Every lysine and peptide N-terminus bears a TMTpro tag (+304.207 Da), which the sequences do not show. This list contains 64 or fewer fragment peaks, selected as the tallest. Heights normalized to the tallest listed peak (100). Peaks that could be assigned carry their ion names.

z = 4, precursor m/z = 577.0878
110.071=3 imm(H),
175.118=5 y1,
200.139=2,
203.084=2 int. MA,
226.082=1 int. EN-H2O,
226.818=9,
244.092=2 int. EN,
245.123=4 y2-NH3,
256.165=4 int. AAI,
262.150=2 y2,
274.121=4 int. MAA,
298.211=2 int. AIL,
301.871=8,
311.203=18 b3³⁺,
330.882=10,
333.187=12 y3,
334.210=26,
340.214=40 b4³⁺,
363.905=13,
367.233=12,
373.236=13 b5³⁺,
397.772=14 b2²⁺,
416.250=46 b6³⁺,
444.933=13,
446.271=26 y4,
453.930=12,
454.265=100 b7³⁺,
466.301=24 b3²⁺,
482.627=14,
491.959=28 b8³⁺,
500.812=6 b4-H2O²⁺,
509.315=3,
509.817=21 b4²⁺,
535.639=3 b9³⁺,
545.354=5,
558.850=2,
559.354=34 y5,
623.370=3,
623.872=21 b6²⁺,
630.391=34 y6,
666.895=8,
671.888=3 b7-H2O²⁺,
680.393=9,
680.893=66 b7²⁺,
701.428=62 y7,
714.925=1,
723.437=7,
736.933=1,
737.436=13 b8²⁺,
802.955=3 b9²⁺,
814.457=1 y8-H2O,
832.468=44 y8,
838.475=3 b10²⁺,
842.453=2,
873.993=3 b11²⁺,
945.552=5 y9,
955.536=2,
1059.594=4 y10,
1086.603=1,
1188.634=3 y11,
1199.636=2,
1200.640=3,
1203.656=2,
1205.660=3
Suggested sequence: GKHSVENIMAAILASR [0.50] / GKHSVENLMAAILASR [0.50]
Precursor neutral mass: 2304.322 Da

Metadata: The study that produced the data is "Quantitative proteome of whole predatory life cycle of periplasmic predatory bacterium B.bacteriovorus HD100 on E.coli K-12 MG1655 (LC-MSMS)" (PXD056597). The sample was obtained from Bdellovibrio bacteriovorus HD100. The sample: strain: HD100 and K-12 MG1655; material: cell pellet; genotype: wild type; medium: Ca/HEPES buffer. Digestion enzyme: trypsin. Mass spectrometer: Orbitrap Fusion Lumos.